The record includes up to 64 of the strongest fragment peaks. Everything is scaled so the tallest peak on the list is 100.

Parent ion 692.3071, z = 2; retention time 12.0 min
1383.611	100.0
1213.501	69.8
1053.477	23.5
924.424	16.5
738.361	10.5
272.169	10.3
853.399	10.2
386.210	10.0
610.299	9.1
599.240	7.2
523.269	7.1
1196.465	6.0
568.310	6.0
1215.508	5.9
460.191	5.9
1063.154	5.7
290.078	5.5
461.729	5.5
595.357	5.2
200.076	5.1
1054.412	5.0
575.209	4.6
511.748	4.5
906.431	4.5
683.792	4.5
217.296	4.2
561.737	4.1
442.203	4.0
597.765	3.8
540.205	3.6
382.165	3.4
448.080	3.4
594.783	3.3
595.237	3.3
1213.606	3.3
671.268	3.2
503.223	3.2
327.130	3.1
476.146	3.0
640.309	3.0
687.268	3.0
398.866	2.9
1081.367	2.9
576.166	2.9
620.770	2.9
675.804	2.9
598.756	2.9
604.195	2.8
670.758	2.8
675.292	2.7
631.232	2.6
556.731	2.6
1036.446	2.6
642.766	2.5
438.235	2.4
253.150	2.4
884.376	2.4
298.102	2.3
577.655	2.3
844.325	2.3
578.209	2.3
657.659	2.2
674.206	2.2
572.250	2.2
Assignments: 272.169 y(2), 386.210 y(4), 523.269 y(5), 610.299 y(6), 738.361 y(7), 853.399 y(8), 924.424 y(9), 1053.477 y(10), 1213.501 y(11), 460.191 b(4), 556.731 b(11)++, 906.431 y(9)-H2O, 1036.446 y(10)-NH3, 1196.465 y(11)-NH3, 844.325 b(8)-NH3, 683.792 prec-NH3++, 1383.611 prec, 290.078 int. C(cam)E, 476.146 int. C(cam)EAD
Rank 1: AVC(cam)EADQSHGGPR (very strong, 99%)
PTMs: carbamidomethylation on C3 | Formula: C54H86N20O21S | Monoisotopic mass: 1382.5997 Da | Error: -0.0 ppm | Explained intensity: 66% | Cleavages seen: 9 of 12 | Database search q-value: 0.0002 | Measured neutral mass: 1382.600 Da | Order not fixed by the main ion series: A1-V2, P12-R13

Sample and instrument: Sample origin: Homo sapiens. Sample details: strain: FreeStyle 293-F; material: cells; treatment: glucagon (1-29); dose: 1 µM; time: 10 min. The protease used was trypsin.